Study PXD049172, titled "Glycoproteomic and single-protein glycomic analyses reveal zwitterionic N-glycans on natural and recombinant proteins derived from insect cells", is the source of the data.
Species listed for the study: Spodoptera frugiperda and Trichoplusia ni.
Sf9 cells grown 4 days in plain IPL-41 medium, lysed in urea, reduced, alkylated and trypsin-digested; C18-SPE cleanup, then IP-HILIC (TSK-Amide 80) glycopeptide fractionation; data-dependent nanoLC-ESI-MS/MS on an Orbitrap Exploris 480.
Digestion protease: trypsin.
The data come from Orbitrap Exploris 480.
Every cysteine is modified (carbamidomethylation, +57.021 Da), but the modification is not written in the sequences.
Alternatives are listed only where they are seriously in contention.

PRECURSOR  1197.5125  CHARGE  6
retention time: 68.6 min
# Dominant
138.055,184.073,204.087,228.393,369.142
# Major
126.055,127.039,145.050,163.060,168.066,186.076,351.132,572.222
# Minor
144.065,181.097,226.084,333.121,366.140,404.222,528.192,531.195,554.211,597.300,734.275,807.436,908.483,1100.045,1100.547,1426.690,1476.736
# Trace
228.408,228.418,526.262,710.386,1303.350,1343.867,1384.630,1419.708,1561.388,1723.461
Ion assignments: none made
Suggested sequence: no confident match
Neutral mass: 7179.031 Da